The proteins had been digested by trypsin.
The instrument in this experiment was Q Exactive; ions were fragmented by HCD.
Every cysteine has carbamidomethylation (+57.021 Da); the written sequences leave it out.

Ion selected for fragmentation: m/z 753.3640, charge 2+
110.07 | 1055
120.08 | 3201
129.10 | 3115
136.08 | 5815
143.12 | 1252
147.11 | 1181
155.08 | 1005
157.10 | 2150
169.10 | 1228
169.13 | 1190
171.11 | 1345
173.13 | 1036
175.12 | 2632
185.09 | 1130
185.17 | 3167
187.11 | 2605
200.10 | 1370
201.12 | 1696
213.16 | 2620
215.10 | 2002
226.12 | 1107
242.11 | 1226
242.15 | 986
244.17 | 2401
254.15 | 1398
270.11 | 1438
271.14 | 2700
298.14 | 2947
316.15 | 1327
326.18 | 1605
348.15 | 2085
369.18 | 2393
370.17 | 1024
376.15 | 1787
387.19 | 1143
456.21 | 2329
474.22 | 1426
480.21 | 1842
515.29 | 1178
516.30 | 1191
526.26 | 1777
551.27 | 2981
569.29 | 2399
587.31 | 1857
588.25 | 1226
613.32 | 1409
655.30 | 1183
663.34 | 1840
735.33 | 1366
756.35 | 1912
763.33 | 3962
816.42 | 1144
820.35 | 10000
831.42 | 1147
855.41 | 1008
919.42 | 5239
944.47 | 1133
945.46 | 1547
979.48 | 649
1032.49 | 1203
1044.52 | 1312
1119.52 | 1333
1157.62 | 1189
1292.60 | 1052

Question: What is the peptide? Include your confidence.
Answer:
1. DVTASLVGPDAGKEM[Oxidation]	0.99

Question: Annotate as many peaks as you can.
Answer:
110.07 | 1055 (?)
120.08 | 3201 (?)
129.10 | 3115 (?)
136.08 | 5815 (?)
143.12 | 1252 (?)
147.11 | 1181 (?)
155.08 | 1005 (?)
157.10 | 2150 (?)
169.10 | 1228 (?)
169.13 | 1190 (?)
171.11 | 1345 (?)
173.13 | 1036 (?)
175.12 | 2632 (?)
185.09 | 1130 (?)
185.17 | 3167 (?)
187.11 | 2605 (a2)
200.10 | 1370 (?)
201.12 | 1696 (?)
213.16 | 2620 (?)
215.10 | 2002 (b2)
226.12 | 1107 (?)
242.11 | 1226 (?)
242.15 | 986 (?)
244.17 | 2401 (?)
254.15 | 1398 (internal VGP)
270.11 | 1438 (internal GPD)
271.14 | 2700 (?)
298.14 | 2947 (b3-H2O)
316.15 | 1327 (b3)
326.18 | 1605 (?)
348.15 | 2085 (?)
369.18 | 2393 (b4-H2O)
370.17 | 1024 (?)
376.15 | 1787 (?)
387.19 | 1143 (b4)
456.21 | 2329 (b5-H2O)
474.22 | 1426 (b5)
480.21 | 1842 (y4)
515.29 | 1178 (?)
516.30 | 1191 (?)
526.26 | 1777 (?)
551.27 | 2981 (y11-H2O^2)
569.29 | 2399 (b6-H2O)
587.31 | 1857 (b6)
588.25 | 1226 (?)
613.32 | 1409 (?)
655.30 | 1183 (?)
663.34 | 1840 (?)
735.33 | 1366 (?)
756.35 | 1912 (y8-CH4SO)
763.33 | 3962 (y7)
816.42 | 1144 (?)
820.35 | 10000 (y8)
831.42 | 1147 (?)
855.41 | 1008 (y9-CH4SO)
919.42 | 5239 (y9)
944.47 | 1133 (?)
945.46 | 1547 (?)
979.48 | 649 (?)
1032.49 | 1203 (y10)
1044.52 | 1312 (?)
1119.52 | 1333 (y11)
1157.62 | 1189 (?)
1292.60 | 1052 (?)

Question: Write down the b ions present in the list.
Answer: b2, b3, b4, b5 and b6.

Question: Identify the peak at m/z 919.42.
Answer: The ion y9 gives the peak at m/z 919.42; it corresponds to the last 9 residues (VGPDAGKEM), charge 1+.

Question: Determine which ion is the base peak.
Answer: It is y8 at m/z 820.35: the last 8 residues (GPDAGKEM), charge 1+.